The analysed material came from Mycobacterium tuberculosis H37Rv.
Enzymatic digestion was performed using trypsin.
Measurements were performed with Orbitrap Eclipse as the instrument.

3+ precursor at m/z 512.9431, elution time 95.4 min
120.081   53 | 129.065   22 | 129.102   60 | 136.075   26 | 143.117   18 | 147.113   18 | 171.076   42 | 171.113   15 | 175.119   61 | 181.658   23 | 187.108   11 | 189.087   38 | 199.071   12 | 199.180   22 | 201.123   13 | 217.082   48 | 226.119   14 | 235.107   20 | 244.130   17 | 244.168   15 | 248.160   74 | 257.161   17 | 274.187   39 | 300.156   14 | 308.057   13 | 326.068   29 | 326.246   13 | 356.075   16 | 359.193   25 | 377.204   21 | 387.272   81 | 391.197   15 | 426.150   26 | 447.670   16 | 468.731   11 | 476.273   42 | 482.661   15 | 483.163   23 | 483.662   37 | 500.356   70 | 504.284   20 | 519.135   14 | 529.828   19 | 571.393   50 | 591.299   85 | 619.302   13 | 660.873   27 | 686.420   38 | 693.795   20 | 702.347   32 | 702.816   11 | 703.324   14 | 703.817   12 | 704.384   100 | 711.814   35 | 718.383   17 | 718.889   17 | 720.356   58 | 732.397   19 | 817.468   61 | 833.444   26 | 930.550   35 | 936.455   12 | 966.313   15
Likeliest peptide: TDFDKLILDVETK
Probability correct: 99%
Close rivals: none in contention
Backbone bonds with an ion: 11 of 12; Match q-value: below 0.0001; Protein: DNA-directed RNA polymerase subunit alpha (rpoA, P9WGZ1); Species: Mycobacterium tuberculosis; Neutral mass: 1535.807 Da
Marked peaks:
y6 704.384
y5 591.299
y2 248.160
y7 817.468
y1-18 129.102
b6 720.356
Imm-F 120.081
b2 217.082
y4 476.273
a2 189.087
y8 930.550
b6-18 702.347
y11^2 660.873
b7 833.444
y3-18 359.193
y3 377.204
internal FDKL 504.284
y9^2 529.828
y1 147.113
y12^2 13C 718.889
y12^2 718.383
internal DK 244.130
internal FDK 391.197
b6-17 703.324
b2-18 199.071